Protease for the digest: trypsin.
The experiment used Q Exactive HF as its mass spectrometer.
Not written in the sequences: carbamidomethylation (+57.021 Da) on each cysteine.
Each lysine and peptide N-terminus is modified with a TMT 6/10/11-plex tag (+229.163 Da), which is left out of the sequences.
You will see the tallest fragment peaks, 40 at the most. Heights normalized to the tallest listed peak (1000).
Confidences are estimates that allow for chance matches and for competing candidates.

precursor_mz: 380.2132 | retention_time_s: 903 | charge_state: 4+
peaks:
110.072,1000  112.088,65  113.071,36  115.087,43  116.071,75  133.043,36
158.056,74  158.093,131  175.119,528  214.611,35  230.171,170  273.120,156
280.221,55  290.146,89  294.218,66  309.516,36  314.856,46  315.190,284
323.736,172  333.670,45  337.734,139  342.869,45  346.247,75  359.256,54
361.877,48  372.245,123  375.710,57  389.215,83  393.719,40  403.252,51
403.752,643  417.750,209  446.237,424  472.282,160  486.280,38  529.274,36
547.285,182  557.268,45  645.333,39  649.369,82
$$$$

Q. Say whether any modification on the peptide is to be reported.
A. No, none to report.

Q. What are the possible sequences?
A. KSCHTGVDR
Confidence: 0.99

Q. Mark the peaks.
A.
Imm-H	110.072
Imm-R-NH3	112.088
Imm-C(cam)	133.043
y(1)-NH3	158.093
y(1)	175.119
intact tag	230.171
y(2)-NH3	273.120
y(2)	290.146
b(1)++	294.218
y(6)-H2O++	333.670
b(2)++	337.734
p-H2O++++	375.710
y(3)	389.215
b(3)++	417.750
y(4)	446.237
b(4)++	486.280
y(5)-H2O	529.274
y(5)	547.285

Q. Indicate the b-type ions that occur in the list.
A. b1, b2, b3 and b4.

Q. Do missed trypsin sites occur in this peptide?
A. n = 1; after K1.

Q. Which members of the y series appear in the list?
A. y1, y2, y3, y4 and y5.